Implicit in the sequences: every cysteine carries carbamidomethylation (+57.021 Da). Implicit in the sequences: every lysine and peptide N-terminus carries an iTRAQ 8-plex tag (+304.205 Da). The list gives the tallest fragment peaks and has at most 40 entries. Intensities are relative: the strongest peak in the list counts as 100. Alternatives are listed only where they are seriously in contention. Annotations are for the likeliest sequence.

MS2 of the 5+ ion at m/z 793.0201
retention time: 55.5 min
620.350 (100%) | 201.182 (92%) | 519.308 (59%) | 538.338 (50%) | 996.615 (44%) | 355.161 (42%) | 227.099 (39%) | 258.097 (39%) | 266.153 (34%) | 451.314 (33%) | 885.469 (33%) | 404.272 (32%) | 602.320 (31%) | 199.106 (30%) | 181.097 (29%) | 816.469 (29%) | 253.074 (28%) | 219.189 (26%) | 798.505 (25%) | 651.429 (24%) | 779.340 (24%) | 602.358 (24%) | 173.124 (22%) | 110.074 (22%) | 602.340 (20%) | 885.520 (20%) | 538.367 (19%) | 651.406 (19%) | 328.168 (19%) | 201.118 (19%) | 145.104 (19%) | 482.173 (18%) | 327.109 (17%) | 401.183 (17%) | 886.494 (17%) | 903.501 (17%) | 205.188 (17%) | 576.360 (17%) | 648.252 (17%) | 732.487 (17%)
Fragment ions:
| m/z | ion |
|---|---|
| 451.314 | y1 +K |
| 651.429 | y3 +LS |
| 519.308 | b2 +VD |
| 620.350 | b3 +T |
| 816.469 | b5 +PV |
| 903.501 | b6 +S |
| 602.340 | b3-H2O |
| 355.161 | int PEQ |
Match: VDTPVSLAADIPCSHPSIPDSFPEQPTFLSK, fairly high
Elemental formula: C164[13C]14H278N42[15N]2O55S; Theoretical neutral mass: 3960.0440 Da; Intensity explained: 27%; Bond coverage: 6 of 30; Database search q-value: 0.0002; Protein: Reticulon-3 (Rtn3, Q6RJR6); Position in protein: 120-150; Observed mass: 3960.064 Da; Residues the ladder does not order: V1-D2, P4-V5, L7-F28, L29-S30

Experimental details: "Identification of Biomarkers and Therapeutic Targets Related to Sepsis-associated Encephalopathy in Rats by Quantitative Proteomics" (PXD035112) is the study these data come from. Species sampled: Rattus norvegicus. Digested with trypsin. Which instrument? TripleTOF 5600.